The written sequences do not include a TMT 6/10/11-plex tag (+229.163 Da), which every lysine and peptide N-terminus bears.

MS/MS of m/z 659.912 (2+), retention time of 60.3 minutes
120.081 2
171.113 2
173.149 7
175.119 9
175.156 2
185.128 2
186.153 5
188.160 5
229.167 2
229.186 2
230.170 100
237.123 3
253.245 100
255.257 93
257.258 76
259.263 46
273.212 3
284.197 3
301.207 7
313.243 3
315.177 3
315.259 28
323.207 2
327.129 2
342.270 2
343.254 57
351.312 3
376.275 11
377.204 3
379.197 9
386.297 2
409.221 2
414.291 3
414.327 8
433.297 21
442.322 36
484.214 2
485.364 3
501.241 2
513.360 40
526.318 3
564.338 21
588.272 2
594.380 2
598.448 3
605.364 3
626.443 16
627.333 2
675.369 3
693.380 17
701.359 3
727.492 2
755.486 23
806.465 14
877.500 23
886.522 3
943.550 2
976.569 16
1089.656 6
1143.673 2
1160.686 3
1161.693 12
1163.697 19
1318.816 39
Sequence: LVALEMGK - very strong, 99%
Calculated monoisotopic mass: 1317.8096 Da | Matched intensity: 52% | Bond coverage: 7 of 7 | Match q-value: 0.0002
Matched peaks:
* 230.170 = cleaved tag
* 284.197 = int VAL
* 315.259 = a1
* 343.254 = b1
* 376.275 = y1
* 414.327 = a2
* 433.297 = y2
* 442.322 = b2
* 485.364 = a3
* 513.360 = b3
* 564.338 = y3
* 598.448 = a4
* 626.443 = b4
* 675.369 = y4-H2O
* 693.380 = y4
* 727.492 = a5
* 755.486 = b5
* 806.465 = y5
* 877.500 = y6
* 886.522 = b6
* 943.550 = b7
* 976.569 = y7
* 1318.816 = parent

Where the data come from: The sample was obtained from Lathyrus oleraceus subsp. oleraceus. Enzymatic digestion was performed using trypsin. MS instrument: Q Exactive.